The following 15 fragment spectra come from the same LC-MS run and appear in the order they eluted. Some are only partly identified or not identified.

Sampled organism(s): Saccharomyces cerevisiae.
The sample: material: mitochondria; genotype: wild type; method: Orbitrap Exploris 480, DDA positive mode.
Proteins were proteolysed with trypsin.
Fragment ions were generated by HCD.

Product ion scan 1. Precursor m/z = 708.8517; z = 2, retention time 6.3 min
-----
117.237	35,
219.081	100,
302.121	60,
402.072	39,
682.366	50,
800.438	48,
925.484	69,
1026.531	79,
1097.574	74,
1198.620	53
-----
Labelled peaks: 682.366 y6; 925.484 y9; 1026.531 y10; 1097.574 y11; 1198.620 y12; 219.081 b2; 302.121 b3-H2O
Call: M[Oxidation]ATATTAAATHTPR
Estimated confidence: 90%
Mods: oxidation on M1
Error: +4.3 ppm

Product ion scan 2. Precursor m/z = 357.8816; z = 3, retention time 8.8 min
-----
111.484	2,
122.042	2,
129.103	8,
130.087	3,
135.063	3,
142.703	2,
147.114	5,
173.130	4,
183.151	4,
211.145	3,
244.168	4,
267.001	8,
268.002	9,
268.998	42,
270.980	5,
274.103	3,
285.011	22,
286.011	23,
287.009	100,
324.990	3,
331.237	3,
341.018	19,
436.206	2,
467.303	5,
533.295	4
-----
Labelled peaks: 147.114 y1; 331.237 y3; 533.295 y5; 467.303 b5; 129.103 y1-H2O; 130.087 y1-NH3
Call: KPIAGASDALK as its M+1 isotope
Estimated confidence: 75%

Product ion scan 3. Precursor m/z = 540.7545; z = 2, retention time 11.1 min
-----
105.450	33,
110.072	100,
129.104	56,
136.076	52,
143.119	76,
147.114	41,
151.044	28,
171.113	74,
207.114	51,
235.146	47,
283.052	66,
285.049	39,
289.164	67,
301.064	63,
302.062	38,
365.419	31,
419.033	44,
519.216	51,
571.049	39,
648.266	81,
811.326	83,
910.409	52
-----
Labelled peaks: 289.164 y2; 519.216 y4; 648.266 y5; 811.326 y6; 910.409 y7; 171.113 b2; 143.119 a2; 136.076 Y immonium
Call: AVVYEN[Deamidated]DNR
Estimated confidence: 95%
Mods: deamidation on N6
Error: +5.6 ppm

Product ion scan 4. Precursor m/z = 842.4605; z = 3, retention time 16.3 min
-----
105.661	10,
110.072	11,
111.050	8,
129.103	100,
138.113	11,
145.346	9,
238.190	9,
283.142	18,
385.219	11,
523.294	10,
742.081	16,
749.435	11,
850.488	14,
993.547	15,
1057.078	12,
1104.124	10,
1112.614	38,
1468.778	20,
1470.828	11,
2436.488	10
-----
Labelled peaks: 385.219 y3; 749.435 y7; 850.488 y8; 1468.778 y14; 1112.614 y22^2; 742.081 y22^3; 129.103 y1-H2O; 283.142 b3-H2O; 110.072 H immonium
Call: DGKPAATTVSKPAEALHTGPPIHTK as its M+1 isotope
Estimated confidence: 60%

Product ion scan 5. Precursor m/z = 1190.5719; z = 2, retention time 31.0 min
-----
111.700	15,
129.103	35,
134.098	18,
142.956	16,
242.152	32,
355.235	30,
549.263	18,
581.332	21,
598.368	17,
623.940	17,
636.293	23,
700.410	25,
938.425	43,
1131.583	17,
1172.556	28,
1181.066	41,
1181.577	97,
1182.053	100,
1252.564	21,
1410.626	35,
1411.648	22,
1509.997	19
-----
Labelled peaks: 549.263 y5; 636.293 y6; 938.425 y9; 1252.564 y12; 1410.626 y14; 242.152 b2; 355.235 b3; 598.368 b5; 129.103 y1-H2O; 581.332 b5-NH3; 1181.066 p-H2O^2; 1181.577 p-NH3^2
Call: QLIKDIEEGTNEASSQSSSNNK as its M+1 isotope
Estimated confidence: 90%
Mods: none

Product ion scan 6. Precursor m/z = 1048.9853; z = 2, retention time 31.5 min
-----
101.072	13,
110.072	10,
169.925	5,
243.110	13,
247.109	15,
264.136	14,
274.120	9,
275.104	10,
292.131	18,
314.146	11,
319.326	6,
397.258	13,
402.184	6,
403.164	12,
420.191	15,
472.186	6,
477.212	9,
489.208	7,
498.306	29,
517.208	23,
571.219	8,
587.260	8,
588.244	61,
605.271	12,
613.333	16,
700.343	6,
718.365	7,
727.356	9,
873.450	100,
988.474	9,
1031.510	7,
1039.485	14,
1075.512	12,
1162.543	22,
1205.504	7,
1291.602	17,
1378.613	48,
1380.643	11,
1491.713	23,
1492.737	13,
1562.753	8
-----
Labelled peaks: 397.258 y3; 498.306 y4; 613.333 y5; 873.450 y7; 988.474 y8; 1075.512 y9; 1162.543 y10; 1291.602 y11; 1378.613 y12; 1491.713 y13; 1562.753 y14; 292.131 b2; 420.191 b3; 605.271 b5; 718.365 b6; 274.120 b2-H2O; 275.104 b2-NH3; 402.184 b3-H2O; 403.164 b3-NH3; 517.208 b4-NH3; 587.260 b5-H2O; 588.244 b5-NH3; 700.343 b6-H2O; 1205.504 b11-H2O; 101.072 a1; 264.136 a2; 1039.485 p-H2O^2; 243.110 int. QN; 314.146 int. QNA; 477.212 int. YQNA; 110.072 H immonium
Call: QYQNALSESSDPYDTHLK as its M+1 isotope
Estimated confidence: 99%
Mods: none

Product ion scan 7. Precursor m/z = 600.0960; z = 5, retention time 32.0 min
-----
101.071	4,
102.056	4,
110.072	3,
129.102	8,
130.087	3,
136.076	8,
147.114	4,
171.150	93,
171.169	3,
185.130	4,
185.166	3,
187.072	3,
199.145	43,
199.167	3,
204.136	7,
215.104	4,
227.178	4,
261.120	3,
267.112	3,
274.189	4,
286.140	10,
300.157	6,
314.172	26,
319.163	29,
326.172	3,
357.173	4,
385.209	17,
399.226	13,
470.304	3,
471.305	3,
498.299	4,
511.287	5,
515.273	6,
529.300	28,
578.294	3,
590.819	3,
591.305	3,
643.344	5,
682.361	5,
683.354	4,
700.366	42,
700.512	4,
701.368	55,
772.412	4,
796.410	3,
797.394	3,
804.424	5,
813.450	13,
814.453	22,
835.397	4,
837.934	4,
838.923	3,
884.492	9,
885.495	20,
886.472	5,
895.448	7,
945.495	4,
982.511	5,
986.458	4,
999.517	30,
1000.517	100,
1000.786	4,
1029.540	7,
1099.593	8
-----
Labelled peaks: 147.114 y1; 804.424 y7; 1029.540 y9; 515.273 y9^2; 772.412 y14^2; 837.934 y15^2; 895.448 y16^2; 578.294 b5; 835.397 b7; 129.102 y1-H2O; 130.087 y1-NH3; 101.071 Q immonium; 102.056 E immonium; 110.072 H immonium
Call: TPHEIQEANSVDMSALKDPQTDADRVK as its M+1 isotope
Estimated confidence: 70%
Next best: TPHEIQEAN[Deamidated]SVDMSALKDPQTDADRVK (20%)

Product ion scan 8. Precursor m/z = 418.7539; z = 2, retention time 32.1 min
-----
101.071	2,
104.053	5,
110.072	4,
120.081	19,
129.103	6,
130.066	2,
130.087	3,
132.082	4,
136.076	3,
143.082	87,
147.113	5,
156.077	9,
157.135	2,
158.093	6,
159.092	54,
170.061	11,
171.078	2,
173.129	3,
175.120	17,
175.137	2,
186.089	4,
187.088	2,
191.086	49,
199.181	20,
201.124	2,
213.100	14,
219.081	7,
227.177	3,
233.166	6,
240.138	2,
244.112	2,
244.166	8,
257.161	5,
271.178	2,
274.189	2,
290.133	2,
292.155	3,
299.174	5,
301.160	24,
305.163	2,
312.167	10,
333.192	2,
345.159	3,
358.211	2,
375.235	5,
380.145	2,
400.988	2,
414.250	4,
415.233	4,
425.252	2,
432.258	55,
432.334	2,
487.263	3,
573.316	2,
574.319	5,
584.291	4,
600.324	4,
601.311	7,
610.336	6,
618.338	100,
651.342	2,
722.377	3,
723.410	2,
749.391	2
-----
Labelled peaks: 156.077 y1; 213.100 y2; 312.167 y3; 425.252 y4; 610.336 y6; 723.410 y7; 227.177 b2; 199.181 a2; 110.072 H immonium
Call: LINAIVGH
Estimated confidence: 85%
Mods: none
Error: +2.0 ppm

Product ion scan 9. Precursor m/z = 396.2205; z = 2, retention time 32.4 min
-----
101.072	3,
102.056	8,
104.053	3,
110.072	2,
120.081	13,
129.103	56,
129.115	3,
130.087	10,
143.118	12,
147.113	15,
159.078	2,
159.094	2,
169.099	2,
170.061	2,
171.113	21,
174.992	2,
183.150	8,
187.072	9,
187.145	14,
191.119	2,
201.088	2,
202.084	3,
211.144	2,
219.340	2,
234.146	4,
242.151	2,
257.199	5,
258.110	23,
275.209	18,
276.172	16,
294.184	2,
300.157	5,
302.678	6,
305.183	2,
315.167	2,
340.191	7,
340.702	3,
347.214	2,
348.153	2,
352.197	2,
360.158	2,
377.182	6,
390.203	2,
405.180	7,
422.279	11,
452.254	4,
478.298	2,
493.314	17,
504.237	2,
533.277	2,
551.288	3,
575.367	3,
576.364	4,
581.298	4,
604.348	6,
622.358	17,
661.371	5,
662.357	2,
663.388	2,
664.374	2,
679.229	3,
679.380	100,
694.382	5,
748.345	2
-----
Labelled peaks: 147.113 y1; 234.146 y2; 305.183 y3; 452.254 y4; 581.298 y5; 694.382 y6; 211.144 b2; 340.191 b3; 129.103 y1-H2O; 130.087 y1-NH3; 183.150 a2; 102.056 E immonium; 120.081 F immonium
Call: PLEFASK
Estimated confidence: 90%
Mods: none
Error: +5.0 ppm

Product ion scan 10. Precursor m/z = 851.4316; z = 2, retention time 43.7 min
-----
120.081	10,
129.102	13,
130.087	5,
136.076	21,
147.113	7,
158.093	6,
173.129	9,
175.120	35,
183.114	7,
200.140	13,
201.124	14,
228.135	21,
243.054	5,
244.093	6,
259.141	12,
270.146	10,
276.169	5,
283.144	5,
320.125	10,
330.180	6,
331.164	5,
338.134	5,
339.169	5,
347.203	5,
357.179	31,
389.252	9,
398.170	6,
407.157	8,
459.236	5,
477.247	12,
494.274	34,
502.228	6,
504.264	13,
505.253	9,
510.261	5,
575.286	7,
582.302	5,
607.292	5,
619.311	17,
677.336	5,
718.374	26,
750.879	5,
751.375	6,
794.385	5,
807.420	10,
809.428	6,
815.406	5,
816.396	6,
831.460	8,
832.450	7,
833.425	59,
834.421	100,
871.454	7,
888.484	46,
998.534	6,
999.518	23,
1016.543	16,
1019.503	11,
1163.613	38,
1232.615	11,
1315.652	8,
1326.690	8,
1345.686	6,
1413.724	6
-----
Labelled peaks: 147.113 y1; 389.252 y3; 619.311 y5; 718.374 y6; 831.460 y7; 888.484 y8; 1016.543 y9; 1163.613 y10; 582.302 y10^2; 1326.690 y11; 1413.724 y12; 750.879 y13^2; 794.385 y14^2; 201.124 b2; 129.102 y1-H2O; 130.087 y1-NH3; 871.454 y8-NH3; 998.534 y9-H2O; 999.518 y9-NH3; 183.114 b2-H2O; 270.146 b3-H2O; 357.179 b4-H2O; 173.129 a2; 320.125 int. SSY-H2O; 338.134 int. SSY; 398.170 int. SYF; 120.081 F immonium; 136.076 Y immonium; 751.375 y13^2 iso1
Call: LSSSYFQGIVDDNKK as its M+1 isotope
Estimated confidence: 99%
Mods: none

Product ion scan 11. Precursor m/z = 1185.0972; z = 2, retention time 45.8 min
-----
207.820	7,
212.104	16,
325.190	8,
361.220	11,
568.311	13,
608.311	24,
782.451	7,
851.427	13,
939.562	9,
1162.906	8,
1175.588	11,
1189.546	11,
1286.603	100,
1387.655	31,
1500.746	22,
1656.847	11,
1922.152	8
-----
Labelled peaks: 361.220 y3; 1189.546 y11; 1286.603 y12; 1387.655 y13; 1500.746 y14; 1656.847 y16; 608.311 b6-NH3; 851.427 b9-NH3; 1175.588 p-H2O^2; 212.104 int. PN; 325.190 int. PNL; 568.311 int. PNLSGV
Call: QATPNLSGVITPPTNETGNDSVR as its M+1 isotope
Estimated confidence: 90%
Mods: none

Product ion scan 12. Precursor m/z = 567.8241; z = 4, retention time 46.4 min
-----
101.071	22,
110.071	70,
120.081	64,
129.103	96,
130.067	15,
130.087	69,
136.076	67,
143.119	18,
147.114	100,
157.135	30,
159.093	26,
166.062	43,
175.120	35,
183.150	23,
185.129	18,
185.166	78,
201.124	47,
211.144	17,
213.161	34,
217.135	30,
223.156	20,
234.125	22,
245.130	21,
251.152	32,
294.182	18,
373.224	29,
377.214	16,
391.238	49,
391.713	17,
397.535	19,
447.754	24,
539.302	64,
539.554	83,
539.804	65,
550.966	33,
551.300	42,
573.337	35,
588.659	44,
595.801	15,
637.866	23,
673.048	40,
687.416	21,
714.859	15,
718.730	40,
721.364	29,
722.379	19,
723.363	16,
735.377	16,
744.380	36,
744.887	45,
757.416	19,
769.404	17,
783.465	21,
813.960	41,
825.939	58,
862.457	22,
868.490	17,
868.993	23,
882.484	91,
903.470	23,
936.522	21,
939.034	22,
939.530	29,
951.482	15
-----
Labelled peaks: 147.114 y1; 294.182 y2; 391.238 y3; 637.866 y11^2; 673.048 y17^3; 718.730 y18^3; 251.152 b2; 447.754 b7^2; 825.939 b14^2; 550.966 b14^3; 882.484 b15^2; 588.659 b15^3; 939.034 b16^2; 129.103 y1-H2O; 130.087 y1-NH3; 373.224 y3-H2O; 539.302 b9-NH3^2; 223.156 a2; 183.150 int. LP-CO; 185.166 int. LV-CO; 201.124 int. VT; 211.144 int. LP; 213.161 int. LV; 217.135 int. PF-CO; 245.130 int. PF; 110.071 H immonium; 120.081 F immonium; 136.076 Y immonium; 539.804 b9-NH3^2 iso1; 551.300 b14^3 iso1; 939.530 b16^2 iso1
Call: IHNRPYLVTEGDRVILPFK as its M+1 isotope
Estimated confidence: 98%
Mods: none

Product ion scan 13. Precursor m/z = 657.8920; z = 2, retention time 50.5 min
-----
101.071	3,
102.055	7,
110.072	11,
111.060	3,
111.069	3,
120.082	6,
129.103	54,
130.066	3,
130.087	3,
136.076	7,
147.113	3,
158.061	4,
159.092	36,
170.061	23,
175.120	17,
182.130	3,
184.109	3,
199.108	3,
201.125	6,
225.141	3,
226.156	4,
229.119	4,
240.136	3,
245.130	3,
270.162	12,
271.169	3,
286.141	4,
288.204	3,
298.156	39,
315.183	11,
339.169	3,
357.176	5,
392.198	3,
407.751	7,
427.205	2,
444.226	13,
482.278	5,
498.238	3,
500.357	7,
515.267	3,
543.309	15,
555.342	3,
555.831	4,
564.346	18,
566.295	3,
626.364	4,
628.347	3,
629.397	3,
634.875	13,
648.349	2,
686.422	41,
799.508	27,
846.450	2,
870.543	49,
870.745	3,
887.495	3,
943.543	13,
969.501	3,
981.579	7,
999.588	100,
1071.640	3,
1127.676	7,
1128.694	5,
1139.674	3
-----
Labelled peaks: 175.120 y1; 288.204 y2; 500.357 y4; 629.397 y5; 686.422 y6; 799.508 y7; 870.543 y8; 999.588 y9; 1127.676 y10; 564.346 y10^2; 315.183 b2; 444.226 b3; 515.267 b4; 628.347 b5; 981.579 y9-H2O; 555.342 y10-H2O^2; 555.831 y10-NH3^2; 298.156 b2-NH3; 498.238 b4-NH3; 102.055 E immonium; 159.092 W immonium
Call: WKEALGELVIR as its M+1 isotope
Estimated confidence: 90%
Mods: none

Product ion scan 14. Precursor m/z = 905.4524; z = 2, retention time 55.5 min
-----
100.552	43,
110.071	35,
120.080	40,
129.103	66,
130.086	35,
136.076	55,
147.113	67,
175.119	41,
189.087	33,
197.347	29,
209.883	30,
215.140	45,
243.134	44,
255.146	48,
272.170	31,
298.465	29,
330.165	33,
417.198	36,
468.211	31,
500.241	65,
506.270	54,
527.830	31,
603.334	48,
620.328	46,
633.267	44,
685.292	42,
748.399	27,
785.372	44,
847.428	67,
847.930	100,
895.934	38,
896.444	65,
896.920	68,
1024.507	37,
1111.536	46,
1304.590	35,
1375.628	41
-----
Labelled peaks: 175.119 y1; 272.170 y2; 506.270 y4; 748.399 y6; 1024.507 y8; 847.428 y14^2; 785.372 b7; 255.146 y2-NH3; 895.934 p-H2O^2; 120.080 F immonium; 136.076 Y immonium; 847.930 y14^2 iso1
Call: DVLERGDEFLEAYPR as its M+1 isotope
Estimated confidence: 90%
Mods: none

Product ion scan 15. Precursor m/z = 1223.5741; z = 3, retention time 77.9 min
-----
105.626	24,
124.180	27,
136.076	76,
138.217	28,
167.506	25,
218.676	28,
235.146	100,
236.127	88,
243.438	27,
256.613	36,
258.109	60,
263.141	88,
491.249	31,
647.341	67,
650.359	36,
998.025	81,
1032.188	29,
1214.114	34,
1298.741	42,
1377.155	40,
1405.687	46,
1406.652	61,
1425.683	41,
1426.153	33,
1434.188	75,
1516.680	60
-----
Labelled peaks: 647.341 y6; 998.025 y18^2; 1377.155 y25^2; 1434.188 y27^2; 263.141 b2; 491.249 b4; 235.146 a2; 136.076 Y immonium
Call: YVLDFYGGPDDENGMPTFHVDVRPALDSLDNAK as its M+1 isotope
Estimated confidence: 60%